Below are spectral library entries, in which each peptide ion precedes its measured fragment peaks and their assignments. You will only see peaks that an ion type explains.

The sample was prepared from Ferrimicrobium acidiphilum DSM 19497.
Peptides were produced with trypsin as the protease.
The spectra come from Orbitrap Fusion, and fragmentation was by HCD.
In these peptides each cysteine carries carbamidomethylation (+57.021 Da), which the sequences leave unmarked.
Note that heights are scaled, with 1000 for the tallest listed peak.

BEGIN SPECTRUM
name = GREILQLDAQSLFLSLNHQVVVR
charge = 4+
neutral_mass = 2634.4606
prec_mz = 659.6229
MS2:
229.118 = 86 = int LD
242.149 = 83 = int LQ
349.203 = 105 = b6 2+
373.261 = 80 = y3
405.740 = 76 = b7 2+
456.260 = 297 = b4
463.263 = 121 = b8 2+
498.781 = 79 = b9 2+
526.309 = 228 = y9 2+
569.344 = 412 = b5
582.848 = 426 = y10 2+
600.386 = 96 = y5
656.384 = 599 = y11 2+
656.884 = 721 = y11 2+ isotope
697.402 = 744 = b6
712.927 = 261 = y12 2+
713.427 = 433 = y12 2+ isotope
737.441 = 130 = y6
756.441 = 1000 = y13 2+
810.487 = 235 = b7
811.478 = 121 = y14-H2O 2+
811.962 = 323 = y14-NH3 2+
812.458 = 396 = y14-NH3 2+ isotope
820.473 = 449 = y14 2+
847.480 = 105 = y15-NH3 2+
851.484 = 162 = y7
855.983 = 278 = y15 2+
856.491 = 393 = y15 2+ isotope
904.992 = 133 = y16-NH3 2+
913.502 = 393 = y16 2+
925.513 = 329 = b8
970.045 = 251 = y17 2+
996.548 = 285 = b9
1051.600 = 248 = y9
1124.612 = 111 = b10
1164.681 = 121 = y10
1193.649 = 101 = b11-H2O
1311.761 = 112 = y11
END SPECTRUM
How sure: very high, 99%

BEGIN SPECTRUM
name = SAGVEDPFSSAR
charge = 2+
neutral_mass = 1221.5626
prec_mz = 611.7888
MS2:
120.080 = 17 = immonium F
129.101 = 112 = int GV-CO
131.080 = 99 = a2
157.096 = 50 = int GV
159.075 = 81 = b2
216.097 = 212 = b3
228.135 = 16 = int AGV
245.078 = 21 = int ED
287.170 = 200 = a4
315.166 = 136 = b4
332.673 = 41 = y6 2+
390.185 = 19 = y7 2+
401.166 = 33 = int GVED
420.222 = 36 = y4
426.196 = 24 = b5-H2O
444.206 = 26 = b5
454.700 = 91 = y8 2+
523.745 = 21 = y10-H2O 2+
559.238 = 30 = b6
567.290 = 26 = y5
602.781 = 22 = precursor-H2O 2+
664.342 = 745 = y6
779.368 = 400 = y7
890.400 = 64 = b9
908.407 = 1000 = y8
1007.477 = 71 = y9
1064.501 = 259 = y10
END SPECTRUM
How sure: very high, 99%

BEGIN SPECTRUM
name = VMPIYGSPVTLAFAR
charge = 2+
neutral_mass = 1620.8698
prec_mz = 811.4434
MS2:
183.149 = 261 = int PI-CO
203.121 = 67 = a2
211.145 = 211 = int PI
231.115 = 51 = b2
328.168 = 59 = b3
374.207 = 109 = int PIY
518.263 = 85 = int PIYGS
678.390 = 59 = y6
687.387 = 60 = y13-H2O 2+
687.883 = 87 = y13-NH3 2+
696.391 = 669 = y13 2+
696.892 = 1000 = y13 2+ isotope
874.517 = 491 = y8
961.551 = 94 = y9
1018.569 = 434 = y10
1181.634 = 628 = y11
1294.728 = 59 = y12
1391.765 = 183 = y13
1392.772 = 190 = y13 isotope
END SPECTRUM
How sure: very high, 99%